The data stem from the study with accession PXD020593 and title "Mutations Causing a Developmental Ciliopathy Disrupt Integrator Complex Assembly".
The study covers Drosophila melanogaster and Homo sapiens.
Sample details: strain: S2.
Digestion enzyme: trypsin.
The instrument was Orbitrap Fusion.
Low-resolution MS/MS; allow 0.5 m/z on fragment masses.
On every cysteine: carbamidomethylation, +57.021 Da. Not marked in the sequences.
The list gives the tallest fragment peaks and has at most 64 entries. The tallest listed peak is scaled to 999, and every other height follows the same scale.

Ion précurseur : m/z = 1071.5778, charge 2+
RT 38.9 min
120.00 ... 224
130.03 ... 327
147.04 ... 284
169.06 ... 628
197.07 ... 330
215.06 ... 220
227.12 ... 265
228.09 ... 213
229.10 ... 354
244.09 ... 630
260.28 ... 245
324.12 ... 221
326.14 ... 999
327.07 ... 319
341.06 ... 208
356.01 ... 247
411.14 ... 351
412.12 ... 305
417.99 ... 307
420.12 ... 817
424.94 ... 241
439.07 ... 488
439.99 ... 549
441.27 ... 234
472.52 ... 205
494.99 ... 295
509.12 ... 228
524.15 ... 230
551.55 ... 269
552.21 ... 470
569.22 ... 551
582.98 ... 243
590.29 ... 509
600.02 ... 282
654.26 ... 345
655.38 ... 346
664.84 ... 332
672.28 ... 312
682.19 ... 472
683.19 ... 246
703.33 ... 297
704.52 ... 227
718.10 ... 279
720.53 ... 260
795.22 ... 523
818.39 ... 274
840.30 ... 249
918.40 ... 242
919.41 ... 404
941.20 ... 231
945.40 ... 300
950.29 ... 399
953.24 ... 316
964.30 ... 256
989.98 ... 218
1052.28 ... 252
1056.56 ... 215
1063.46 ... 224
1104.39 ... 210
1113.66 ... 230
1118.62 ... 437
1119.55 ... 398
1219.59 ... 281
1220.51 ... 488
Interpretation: DQPVELLQTSLTNLGICIK (confidence 0.99)
Modifications: only the fixed ones
Formula: C93H160N24O31S
Calculated monoisotopic mass: 2141.1402 Da
Matched intensity: 35%
Protein match: CLIP-associating protein (chb, Q9NBD7)
Residues: 1263-1281
Ion assignments: 147.04 is y1, 260.28 is y2, 420.12 is y3, 590.29 is y5, 703.33 is y6, 918.40 is y8, 1118.62 is y10, 1219.59 is y11, 950.29 is y17^2+, 244.09 is b2, 341.06 is b3, 439.99 is b4, 569.22 is b5, 682.19 is b6, 795.22 is b7, 227.12 is b2-NH3, 324.12 is b3-NH3, 552.21 is b5-NH3, 683.19 is b6 isotope